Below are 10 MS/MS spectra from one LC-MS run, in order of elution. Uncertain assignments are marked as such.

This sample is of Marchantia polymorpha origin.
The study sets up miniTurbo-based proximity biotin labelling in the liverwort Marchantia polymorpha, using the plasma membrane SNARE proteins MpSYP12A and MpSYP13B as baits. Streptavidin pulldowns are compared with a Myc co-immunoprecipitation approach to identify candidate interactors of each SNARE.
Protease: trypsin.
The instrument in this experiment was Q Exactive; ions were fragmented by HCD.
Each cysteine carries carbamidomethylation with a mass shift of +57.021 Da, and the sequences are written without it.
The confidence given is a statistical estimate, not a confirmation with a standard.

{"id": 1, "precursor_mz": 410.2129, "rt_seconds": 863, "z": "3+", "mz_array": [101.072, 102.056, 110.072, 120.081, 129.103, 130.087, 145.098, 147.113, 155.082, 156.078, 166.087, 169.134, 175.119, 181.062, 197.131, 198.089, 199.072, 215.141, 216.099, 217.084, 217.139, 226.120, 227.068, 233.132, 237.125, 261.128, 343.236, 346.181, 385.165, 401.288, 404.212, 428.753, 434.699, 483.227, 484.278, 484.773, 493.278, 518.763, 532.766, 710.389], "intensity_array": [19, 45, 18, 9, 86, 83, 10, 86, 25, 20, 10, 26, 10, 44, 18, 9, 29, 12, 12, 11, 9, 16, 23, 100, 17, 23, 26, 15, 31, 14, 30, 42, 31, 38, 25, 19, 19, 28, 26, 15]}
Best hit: QDEGNSRVPVK
Confidence: moderate, 75%
Other possibilities: none
Observed mass: 1227.617 Da
Matched peaks: a1 101.07; Imm-E 102.06; y1-H2O 129.10; y1-NH3 130.09; y1 147.11; VP-CO internal 169.13; VP internal 197.13; a2 216.10; b2-NH3 227.07; y3 343.24; b7-H2O++ 385.17; precursor-H2O+++ 404.21; y8++ 428.75; b8-H2O++ 434.70; b9-H2O++ 483.23; y9-H2O++ 484.28; y9++ 493.28; b10-H2O++ 532.77

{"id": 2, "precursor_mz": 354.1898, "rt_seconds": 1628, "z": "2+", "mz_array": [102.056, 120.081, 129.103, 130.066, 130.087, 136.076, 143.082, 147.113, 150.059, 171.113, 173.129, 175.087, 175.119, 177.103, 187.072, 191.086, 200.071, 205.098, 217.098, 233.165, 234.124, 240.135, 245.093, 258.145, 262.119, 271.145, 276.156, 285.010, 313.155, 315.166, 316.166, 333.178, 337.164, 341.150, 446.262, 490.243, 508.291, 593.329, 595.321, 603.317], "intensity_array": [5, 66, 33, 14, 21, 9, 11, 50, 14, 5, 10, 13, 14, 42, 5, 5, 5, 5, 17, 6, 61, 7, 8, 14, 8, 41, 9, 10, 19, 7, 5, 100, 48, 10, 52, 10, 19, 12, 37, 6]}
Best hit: GFGIADK
Confidence: very weak, 25%
Other possibilities: none
Observed mass: 706.365 Da
Matched peaks: Imm-F 120.08; y1-H2O 129.10; y1-NH3 130.09; y1 147.11; GI internal 171.11; a2 177.10; AD internal 187.07; b2 205.10; a3 234.12; b3 262.12; y3-H2O 315.17; y3 333.18; y4 446.26

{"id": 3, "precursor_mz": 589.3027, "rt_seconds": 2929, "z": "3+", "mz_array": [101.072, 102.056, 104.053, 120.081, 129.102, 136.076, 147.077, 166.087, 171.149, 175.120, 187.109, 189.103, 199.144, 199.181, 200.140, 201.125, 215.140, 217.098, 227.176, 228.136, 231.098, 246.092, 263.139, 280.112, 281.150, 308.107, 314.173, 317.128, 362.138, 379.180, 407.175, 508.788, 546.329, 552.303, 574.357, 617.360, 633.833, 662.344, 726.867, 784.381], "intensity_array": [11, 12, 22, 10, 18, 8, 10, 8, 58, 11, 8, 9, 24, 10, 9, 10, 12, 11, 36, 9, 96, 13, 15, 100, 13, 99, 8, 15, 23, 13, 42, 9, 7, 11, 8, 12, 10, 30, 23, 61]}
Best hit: VVDEGYSPSYGARPLR
Confidence: strong, 90%
Other possibilities: none
Molecular formula: C78H120N22O25 | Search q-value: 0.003 | Observed mass: 1764.886 Da
Matched peaks: Imm-E 102.06; Imm-Y 136.08; a2 171.15; y1 175.12; b2 199.14; b3 314.17; y9++ 508.79; y10++ 552.30; y11++ 633.83; y12++ 662.34; y13++ 726.87; y14++ 784.38

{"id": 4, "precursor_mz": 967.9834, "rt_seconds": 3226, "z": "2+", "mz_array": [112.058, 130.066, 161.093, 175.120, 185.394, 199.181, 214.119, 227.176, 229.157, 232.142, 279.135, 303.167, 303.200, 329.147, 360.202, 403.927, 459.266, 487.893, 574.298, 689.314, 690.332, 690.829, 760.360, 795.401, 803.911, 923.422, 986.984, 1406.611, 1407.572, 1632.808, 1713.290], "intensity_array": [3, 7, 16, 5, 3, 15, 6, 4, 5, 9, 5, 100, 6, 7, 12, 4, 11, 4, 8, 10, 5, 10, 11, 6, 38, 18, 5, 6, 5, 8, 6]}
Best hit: unknown
Observed mass: 1933.952 Da

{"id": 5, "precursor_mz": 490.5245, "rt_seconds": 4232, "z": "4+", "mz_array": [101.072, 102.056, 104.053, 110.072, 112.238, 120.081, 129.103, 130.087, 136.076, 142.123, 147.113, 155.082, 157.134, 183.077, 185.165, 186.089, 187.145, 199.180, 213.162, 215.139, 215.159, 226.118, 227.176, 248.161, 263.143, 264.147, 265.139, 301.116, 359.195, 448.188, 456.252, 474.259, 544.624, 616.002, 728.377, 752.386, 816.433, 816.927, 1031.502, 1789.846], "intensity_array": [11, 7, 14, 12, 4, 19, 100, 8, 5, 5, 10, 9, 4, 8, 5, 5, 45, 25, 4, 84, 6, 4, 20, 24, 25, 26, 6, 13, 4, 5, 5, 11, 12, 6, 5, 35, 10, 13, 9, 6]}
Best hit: ITIKPQTDRWVFPETK
Confidence: strong, 90%
Other possibilities: none
Molecular formula: C91H143N23O25 | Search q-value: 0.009 | Observed mass: 1958.069 Da
Matched peaks: Imm-Q 101.07; Imm-E 102.06; Imm-F 120.08; y1-H2O 129.10; y1-NH3 130.09; y1 147.11; a2 187.15; b2 215.14; PQ internal 226.12; y2 248.16; y3-H2O 359.20; y4 474.26; y13+++ 544.62; y15+++ 616.00; y12++ 752.39; y13++ 816.43

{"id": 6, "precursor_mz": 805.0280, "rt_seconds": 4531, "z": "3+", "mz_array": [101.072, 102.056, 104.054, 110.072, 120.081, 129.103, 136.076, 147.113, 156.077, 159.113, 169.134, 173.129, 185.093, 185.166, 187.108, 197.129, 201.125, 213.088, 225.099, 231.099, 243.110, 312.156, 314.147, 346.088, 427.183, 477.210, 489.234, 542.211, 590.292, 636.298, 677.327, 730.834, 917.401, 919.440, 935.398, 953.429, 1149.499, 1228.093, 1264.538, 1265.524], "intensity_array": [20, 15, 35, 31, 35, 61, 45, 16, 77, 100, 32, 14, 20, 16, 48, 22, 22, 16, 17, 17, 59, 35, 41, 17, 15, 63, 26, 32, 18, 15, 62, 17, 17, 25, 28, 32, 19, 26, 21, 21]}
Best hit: none found
Observed mass: 2412.062 Da

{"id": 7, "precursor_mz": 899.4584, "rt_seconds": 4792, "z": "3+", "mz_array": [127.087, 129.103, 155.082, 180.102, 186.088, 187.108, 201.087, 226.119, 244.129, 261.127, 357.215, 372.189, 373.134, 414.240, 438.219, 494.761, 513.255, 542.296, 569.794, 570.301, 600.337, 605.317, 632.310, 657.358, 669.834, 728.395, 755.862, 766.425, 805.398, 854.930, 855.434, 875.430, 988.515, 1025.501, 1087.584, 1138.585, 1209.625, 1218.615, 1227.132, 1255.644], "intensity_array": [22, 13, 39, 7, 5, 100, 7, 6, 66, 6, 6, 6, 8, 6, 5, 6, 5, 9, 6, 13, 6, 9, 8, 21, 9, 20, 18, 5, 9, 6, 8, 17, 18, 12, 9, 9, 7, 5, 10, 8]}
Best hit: VVRSQEEINAHSVCVSNIHFAATK
Confidence: weak, 60%
Other possibilities: none
Observed mass: 2695.353 Da
Matched peaks: y1-H2O 129.10; y4-NH3++ 187.11; AAT-H2O internal 226.12; AAT internal 244.13; y9++ 494.76; b14++ 805.40; b15++ 854.93; b15++ isotope 855.43; y9 988.52; y10 1087.58

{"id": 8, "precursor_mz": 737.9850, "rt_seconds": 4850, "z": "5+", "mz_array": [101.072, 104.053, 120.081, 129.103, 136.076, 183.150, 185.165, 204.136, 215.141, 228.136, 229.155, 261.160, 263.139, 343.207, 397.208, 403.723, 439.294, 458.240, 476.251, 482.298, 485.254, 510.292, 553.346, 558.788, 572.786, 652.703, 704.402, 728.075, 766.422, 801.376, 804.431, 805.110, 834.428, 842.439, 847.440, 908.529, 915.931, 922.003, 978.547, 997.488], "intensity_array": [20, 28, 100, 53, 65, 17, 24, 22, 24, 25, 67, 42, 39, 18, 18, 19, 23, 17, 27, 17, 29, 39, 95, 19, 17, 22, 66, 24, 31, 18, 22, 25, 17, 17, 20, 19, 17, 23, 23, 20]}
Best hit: none found
Observed mass: 3684.889 Da

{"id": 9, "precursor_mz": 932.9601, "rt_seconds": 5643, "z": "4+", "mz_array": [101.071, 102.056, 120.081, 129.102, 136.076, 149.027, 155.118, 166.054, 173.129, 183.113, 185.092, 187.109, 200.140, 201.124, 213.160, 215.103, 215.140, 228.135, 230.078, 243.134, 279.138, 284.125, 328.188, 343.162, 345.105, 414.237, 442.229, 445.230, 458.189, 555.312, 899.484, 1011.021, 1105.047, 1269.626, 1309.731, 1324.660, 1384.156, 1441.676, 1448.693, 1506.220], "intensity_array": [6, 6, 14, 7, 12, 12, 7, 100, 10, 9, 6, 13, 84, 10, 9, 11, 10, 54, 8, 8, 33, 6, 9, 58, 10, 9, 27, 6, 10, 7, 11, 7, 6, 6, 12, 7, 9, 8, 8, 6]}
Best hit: no peptide assigned
Observed mass: 3727.811 Da

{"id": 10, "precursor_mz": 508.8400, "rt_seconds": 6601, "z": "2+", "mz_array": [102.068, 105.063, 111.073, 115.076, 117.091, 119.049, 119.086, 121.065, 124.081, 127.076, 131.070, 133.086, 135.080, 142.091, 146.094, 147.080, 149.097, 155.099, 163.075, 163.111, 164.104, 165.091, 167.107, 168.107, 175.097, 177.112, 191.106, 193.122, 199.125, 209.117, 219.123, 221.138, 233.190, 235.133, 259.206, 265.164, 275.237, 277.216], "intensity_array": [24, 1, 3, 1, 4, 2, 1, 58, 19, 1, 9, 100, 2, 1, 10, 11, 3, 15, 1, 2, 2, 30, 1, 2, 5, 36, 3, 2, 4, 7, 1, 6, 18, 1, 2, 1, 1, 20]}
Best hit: not identified
Observed mass: 1015.665 Da